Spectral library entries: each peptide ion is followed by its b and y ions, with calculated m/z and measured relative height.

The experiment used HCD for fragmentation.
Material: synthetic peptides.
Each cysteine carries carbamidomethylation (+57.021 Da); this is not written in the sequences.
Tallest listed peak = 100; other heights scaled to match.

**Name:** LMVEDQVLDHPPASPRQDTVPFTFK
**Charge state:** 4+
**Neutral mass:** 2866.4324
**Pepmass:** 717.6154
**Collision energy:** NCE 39
Product m/z	RA	ion
147.113	64	y1
245.132	100	b2
294.181	61	y2
320.179	2	y5(2+)
344.200	7	b3
395.229	38	y3
542.297	6	y4
563.298	8	y15(3+)
608.985	2	y16(3+)
639.350	53	y5
647.327	7	y17(3+)
668.356	3	y11(2+)
711.872	2	y12(2+)
718.044	3	y19(3+)
747.391	3	y13(2+)
760.731	2	y20(3+)
795.917	18	y14(2+)
799.073	5	y21(3+)
815.397	2	b7
815.401	2	b15(2+)
839.466	7	y7
842.087	4	y22(3+)
844.444	67	y15(2+)
893.451	3	b16(2+)
912.973	10	y16(2+)
970.487	5	y17(2+)
1027.029	6	y18(2+)
1076.563	3	y19(2+)
1377.681	4	y24(2+)
1590.828	7	y14
1687.880	7	y15

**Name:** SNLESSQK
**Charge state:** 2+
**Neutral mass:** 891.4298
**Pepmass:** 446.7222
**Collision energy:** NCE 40
Product m/z	RA	ion
147.113	63	y1
202.082	100	b2
225.121	4	y4(2+)
275.171	18	y2
362.203	27	y3
449.235	58	y4
578.278	35	y5
691.362	24	y6

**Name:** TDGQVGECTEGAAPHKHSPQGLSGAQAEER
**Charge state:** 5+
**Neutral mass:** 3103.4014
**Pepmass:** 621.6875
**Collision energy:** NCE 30
Product m/z	RA	ion
175.119	7	y1
217.082	11	b2
252.624	4	y4(2+)
274.103	3	b3
304.162	11	y2
316.654	6	y5(2+)
402.162	15	b4
433.204	23	y3
501.230	13	b5
504.241	51	y4
558.252	3	b6
573.281	1	y11(2+)
610.306	2	y17(3+)
621.807	100	y12(2+)
632.300	15	y5
665.323	3	y13(2+)
676.672	8	y20(3+)
687.294	7	b7
703.337	3	y6
719.686	9	y21(3+)
753.368	9	y22(3+)
760.358	7	y7
801.365	6	b24(3+)
806.712	5	y23(3+)
825.044	6	b25(3+)
847.390	10	y8
868.733	4	y25(3+)
1017.496	8	y10

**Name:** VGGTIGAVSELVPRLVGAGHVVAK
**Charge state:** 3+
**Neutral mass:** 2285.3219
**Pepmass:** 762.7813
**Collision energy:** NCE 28
Product m/z	RA	ion
147.113	1	y1
157.097	3	b2
214.119	3	b3
218.150	2	y2
315.166	13	b4
317.218	2	y3
428.250	8	b5
485.272	2	b6
556.309	4	b7
602.370	16	y12(2+)
651.904	8	y13(2+)
655.377	3	b8
708.446	5	y14(2+)
738.426	3	y8
742.409	1	b9
772.967	8	y15(2+)
816.483	35	y16(2+)
866.017	27	y17(2+)
901.536	21	y18(2+)
930.047	100	y19(2+)
986.589	27	y20(2+)
1065.623	4	y22(2+)
1094.134	8	y23(2+)
1203.732	2	y12

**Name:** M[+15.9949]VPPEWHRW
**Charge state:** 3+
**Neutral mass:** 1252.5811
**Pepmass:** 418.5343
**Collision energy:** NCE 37
Product m/z	RA	ion
205.097	17	y1
247.111	5	b2
249.632	10	y3(2+)
342.672	5	y4(2+)
361.198	29	y2
407.193	3	y5(2+)
447.202	3	b7(2+)
455.720	38	y6(2+)
498.257	77	y3
504.246	16	y7(2+)
684.336	74	y4
813.379	47	y5
893.397	12	b7
910.432	100	y6

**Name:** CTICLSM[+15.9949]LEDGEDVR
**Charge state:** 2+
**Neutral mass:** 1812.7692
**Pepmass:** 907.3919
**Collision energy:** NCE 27
Product m/z	RA	ion
175.119	11	y1
262.086	32	b2
274.187	39	y2
375.170	22	b3
389.214	13	y3
535.200	23	b4
575.278	21	y5
690.305	30	y6
720.311	11	y12(2+)
776.853	16	y13(2+)
819.348	25	y7
932.432	32	y8
1079.467	25	y9
1166.499	100	y10
1279.583	42	y11
1439.614	68	y12
1552.698	16	y13

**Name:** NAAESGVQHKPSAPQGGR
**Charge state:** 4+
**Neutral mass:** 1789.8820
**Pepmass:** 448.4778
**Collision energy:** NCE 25
Product m/z	RA	ion
175.119	3	y1
186.087	45	b2
232.140	3	y2
257.124	9	b3
257.640	100	y5(2+)
289.162	50	y3
385.201	15	y8(2+)
417.220	35	y4
469.248	61	y14(3+)
512.262	38	y15(3+)
514.273	46	y5
517.778	11	y10(2+)
535.941	94	y16(3+)
559.620	30	y17(3+)
560.281	10	b11(2+)
581.807	15	y11(2+)
631.342	5	y12(2+)
659.852	21	y13(2+)
672.342	4	y7
703.368	79	y14(2+)
767.890	12	y15(2+)
769.395	45	y8